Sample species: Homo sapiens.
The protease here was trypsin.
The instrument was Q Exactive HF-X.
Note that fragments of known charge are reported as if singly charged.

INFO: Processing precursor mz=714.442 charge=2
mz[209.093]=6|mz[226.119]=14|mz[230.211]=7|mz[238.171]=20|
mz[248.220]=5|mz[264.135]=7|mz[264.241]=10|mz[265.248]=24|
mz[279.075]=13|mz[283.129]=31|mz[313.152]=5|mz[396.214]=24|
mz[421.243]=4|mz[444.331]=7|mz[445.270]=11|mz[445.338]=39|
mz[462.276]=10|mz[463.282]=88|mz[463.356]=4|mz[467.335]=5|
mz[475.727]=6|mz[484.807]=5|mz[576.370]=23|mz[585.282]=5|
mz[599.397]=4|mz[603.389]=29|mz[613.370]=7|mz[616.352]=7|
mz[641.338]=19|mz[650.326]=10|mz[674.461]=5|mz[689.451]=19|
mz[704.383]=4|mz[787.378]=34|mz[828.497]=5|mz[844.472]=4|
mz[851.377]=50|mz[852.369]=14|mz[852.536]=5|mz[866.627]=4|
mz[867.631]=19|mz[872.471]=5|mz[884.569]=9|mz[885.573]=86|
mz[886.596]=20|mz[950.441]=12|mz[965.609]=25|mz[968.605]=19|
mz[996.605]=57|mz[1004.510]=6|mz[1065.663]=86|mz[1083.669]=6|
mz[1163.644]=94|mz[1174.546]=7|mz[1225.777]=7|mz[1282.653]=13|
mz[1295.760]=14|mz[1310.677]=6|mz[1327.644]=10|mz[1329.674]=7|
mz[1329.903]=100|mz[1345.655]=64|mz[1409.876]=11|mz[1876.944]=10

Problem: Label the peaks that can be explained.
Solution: 238.17 -> y2 | 463.28 -> y4 | 576.37 -> y5 | 689.45 -> y6 | 885.57 -> y8 | 1163.64 -> y10 | 1295.76 -> y11 | 265.25 -> b2 | 965.61 -> b8 | 445.27 -> y4-H2O | 968.61 -> y9-H3PO4 | 484.81 -> y9-H3PO4++ | 1065.66 -> y10-H3PO4 | 599.40 -> y11-H3PO4++ | 248.22 -> b2-NH3 | 445.34 -> b4-H3PO4 | 867.63 -> b8-H3PO4 | 226.12 -> internal PQ | 279.08 -> internal PT[+79.9663] | 313.15 -> internal PQS

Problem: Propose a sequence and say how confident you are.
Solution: K[+4.0251]K[+4.0251]PT[+79.9663]PVLLPQSK[+4.0251] (99%)

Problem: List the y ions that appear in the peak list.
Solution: y2, y4, y5, y6, y8, y10 and y11.

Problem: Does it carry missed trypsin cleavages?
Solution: There are none.

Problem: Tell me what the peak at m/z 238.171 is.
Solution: m/z 238.171 is assigned as y2, that is, the last 2 residues (SK), charge 1+.